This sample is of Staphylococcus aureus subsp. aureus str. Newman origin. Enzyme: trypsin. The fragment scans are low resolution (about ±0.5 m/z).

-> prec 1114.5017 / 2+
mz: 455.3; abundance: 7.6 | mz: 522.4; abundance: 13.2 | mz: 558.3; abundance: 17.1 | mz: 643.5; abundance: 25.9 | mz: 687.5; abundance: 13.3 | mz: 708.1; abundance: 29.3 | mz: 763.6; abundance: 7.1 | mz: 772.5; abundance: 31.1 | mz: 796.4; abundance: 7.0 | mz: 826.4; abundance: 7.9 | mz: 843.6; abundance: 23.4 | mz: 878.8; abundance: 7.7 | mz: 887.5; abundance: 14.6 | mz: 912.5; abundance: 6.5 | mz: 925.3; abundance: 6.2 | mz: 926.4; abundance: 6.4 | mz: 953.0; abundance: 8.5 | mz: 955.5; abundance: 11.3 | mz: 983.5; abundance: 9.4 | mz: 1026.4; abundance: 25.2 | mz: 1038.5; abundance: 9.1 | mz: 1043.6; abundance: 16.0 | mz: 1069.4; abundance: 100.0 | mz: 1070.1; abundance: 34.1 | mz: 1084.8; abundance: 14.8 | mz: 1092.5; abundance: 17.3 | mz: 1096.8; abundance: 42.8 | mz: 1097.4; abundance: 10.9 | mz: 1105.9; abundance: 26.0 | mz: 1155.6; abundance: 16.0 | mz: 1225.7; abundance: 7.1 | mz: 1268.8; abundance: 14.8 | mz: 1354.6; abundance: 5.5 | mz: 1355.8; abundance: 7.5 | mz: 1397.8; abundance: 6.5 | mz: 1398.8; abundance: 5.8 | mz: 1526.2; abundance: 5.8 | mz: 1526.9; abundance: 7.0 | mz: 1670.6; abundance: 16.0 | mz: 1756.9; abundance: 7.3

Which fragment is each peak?
ion	m/z
y5	558.3
y6 +E	687.5
y7 +R	843.6
y9 +AE	1043.6
y9^2	522.4
y11^2 +LE	643.5
y12^2 +E	708.1
y13^2 +E	772.5
y15^2 +TE	887.5
y16^2 +M	953.0
b3 +C[Carbamidomethyl]YM	455.3
b13	1670.6
y7-17	826.4
y8-17	955.5
y10-17	1155.6
y11-17	1268.8
y12-17	1397.8
y13-17	1526.9
y13-18^2	763.6
y15-17	1756.9
b6-18	796.4
b7-18	925.3
b8-18	1038.5
parent-18^2	1105.9
y12-17 M+1	1398.8

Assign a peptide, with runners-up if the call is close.
C[Carbamidomethyl]YMTEEELEAEREAQIAR (99%)

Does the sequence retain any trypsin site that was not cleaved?
Uncut after R12; total 1.

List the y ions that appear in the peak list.
y5, y6, y7, y9, y11, y12, y13, y15 and y16.

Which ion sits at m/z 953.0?
At m/z 953.0 the ion is y16^2, which denotes the last 16 residues (MTEEELEAEREAQIAR), charge 2+.